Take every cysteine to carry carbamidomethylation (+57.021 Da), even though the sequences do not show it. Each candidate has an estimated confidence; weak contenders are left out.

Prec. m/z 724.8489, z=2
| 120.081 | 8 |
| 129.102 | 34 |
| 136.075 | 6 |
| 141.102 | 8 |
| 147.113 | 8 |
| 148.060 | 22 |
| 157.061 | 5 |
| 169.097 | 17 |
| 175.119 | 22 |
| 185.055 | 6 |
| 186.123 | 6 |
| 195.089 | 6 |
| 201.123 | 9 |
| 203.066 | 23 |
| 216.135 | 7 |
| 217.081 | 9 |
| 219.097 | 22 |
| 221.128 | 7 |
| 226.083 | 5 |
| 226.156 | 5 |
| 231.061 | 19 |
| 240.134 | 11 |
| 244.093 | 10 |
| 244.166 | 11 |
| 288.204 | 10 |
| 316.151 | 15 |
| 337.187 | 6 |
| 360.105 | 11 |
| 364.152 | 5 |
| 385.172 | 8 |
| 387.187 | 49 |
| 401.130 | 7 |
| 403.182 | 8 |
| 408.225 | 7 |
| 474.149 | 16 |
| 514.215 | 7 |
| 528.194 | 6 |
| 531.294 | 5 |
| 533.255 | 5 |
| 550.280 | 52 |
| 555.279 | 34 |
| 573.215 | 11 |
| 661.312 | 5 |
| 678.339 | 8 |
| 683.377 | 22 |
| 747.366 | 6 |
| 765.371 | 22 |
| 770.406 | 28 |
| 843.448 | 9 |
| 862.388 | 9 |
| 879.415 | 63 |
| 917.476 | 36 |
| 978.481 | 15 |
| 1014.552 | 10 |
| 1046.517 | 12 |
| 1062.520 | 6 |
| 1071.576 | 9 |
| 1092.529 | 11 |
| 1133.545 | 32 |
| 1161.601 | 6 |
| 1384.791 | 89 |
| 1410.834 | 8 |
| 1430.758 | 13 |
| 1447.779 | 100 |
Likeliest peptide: SDISEFSKPAPAAE
Estimated confidence: high, 99%
Close rivals: n/a
PTMs: none | Elemental formula: C63H97N15O24 | Calculated mass: 1447.6831 Da | Explained intensity: 34% | Bonds covered: 10 of 13 | Taxon: Brachypodium distachyon | Measured neutral mass: 1447.683 Da
Labelled peaks:
120.081	imm. F
148.060	y1
185.055	b2-H2O
203.066	b2
219.097	y2
240.134	int APA
316.151	b3
337.187	int PAPA
364.152	int SEF
385.172	b4-H2O
387.187	y4
403.182	b4
408.225	int PAPAA
514.215	b5-H2O
555.279	y6
683.377	y7
770.406	y8
917.476	y9
1046.517	y10
1062.520	b10
1133.545	y11

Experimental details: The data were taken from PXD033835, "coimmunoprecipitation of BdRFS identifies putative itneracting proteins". The sample was taken from Brachypodium distachyon. Experimental condition: material: leaf; health: healthy; extract: co-immunoprecipitation eluate, in-gel trypsin digest. Cleavage enzyme: trypsin. These spectra were measured on Q Exactive HF. These are deconvoluted peaks, so an ion of higher charge, the precursor included, can appear at its 1+ m/z.